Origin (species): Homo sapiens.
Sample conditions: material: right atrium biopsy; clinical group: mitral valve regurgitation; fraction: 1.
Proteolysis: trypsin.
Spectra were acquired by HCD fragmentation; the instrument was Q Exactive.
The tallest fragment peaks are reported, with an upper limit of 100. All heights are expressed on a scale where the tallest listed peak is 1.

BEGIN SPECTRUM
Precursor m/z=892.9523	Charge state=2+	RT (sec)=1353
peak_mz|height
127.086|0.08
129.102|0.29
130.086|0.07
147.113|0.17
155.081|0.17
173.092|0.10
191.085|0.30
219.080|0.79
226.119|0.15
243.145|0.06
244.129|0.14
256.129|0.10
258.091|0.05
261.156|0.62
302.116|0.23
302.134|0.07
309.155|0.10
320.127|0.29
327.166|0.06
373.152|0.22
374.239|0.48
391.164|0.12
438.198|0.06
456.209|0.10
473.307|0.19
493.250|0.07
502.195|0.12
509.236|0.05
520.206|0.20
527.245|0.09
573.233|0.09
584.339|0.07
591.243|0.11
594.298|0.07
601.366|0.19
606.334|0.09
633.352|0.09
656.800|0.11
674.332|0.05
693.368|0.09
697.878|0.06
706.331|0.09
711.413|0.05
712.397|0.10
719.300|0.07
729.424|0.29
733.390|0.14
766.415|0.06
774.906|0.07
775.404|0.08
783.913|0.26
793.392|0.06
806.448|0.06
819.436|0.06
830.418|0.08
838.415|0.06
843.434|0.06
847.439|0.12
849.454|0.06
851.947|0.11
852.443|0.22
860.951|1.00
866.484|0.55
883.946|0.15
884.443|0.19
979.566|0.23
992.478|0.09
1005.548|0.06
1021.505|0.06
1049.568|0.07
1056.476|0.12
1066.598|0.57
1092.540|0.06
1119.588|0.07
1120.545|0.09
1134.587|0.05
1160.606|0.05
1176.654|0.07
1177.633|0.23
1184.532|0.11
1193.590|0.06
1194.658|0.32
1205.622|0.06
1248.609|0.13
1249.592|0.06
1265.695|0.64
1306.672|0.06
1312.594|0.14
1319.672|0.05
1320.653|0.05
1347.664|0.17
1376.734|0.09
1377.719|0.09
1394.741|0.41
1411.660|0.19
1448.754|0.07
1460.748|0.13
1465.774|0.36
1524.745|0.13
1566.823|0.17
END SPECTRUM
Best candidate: M[Oxidation]ATAEAQSLHQQVLNK
Posterior probability: 99%
Modifications: oxidation on M1
Elemental formula: C74H125N23O26S
Monoisotopic mass: 1783.8887 Da
Precursor mass error: +0.8 ppm
Bonds covered: 15 of 15
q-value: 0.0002
Protein: Xin actin-binding repeat-containing protein 1 (XIRP1, Q702N8)
Observed mass: 1783.890 Da
Stretches of unproven order: none
Labelled peaks: 129.102: y_1-H2O, 130.086: y_1-NH3, 147.113: y_1, 155.081: b_2-CH4SO, 173.092: internal AT, 191.085: a_2, 219.080: b_2, 243.145: y_2-H2O, 244.129: y_2-NH3, 256.129: b_3-CH4SO, 261.156: y_2, 302.116: b_3-H2O, 302.134: internal TAE, 320.127: b_3, 327.166: b_4-CH4SO, 373.152: b_4-H2O, 374.239: y_3, 391.164: b_4, 456.209: b_5-CH4SO, 473.307: y_4, 493.250: internal HQQV, 502.195: b_5-H2O, 520.206: b_5, 527.245: b_6-CH4SO, 573.233: b_6-H2O, 584.339: y_5-NH3, 591.243: b_6, 601.366: y_5, 633.352: y_11^2+, 656.800: b_12^2+, 697.878: y_12^2+, 706.331: b_13^2+, 712.397: y_6-NH3, 719.300: b_7, 729.424: y_6, 733.390: y_13^2+, 774.906: y_14-H2O^2+, 775.404: y_14-NH3^2+, 783.913: y_14^2+, 819.436: y_15^2+, 849.454: y_7-NH3, 860.951: precursor-CH4SO^2+, 866.484: y_7, 883.946: precursor-H2O^2+, 884.443: precursor-NH3^2+, 979.566: y_8, 992.478: b_10-CH4SO, 1049.568: y_9-NH3, 1056.476: b_10, 1066.598: y_9, 1176.654: y_10-H2O, 1177.633: y_10-NH3, 1184.532: b_11, 1194.658: y_10, 1265.695: y_11, 1312.594: b_12, 1347.664: b_13-CH4SO, 1376.734: y_12-H2O, 1377.719: y_12-NH3, 1394.741: y_12, 1411.660: b_13, 1448.754: y_13-NH3, 1460.748: b_14-CH4SO, 1465.774: y_13, 1524.745: b_14, 1566.823: y_14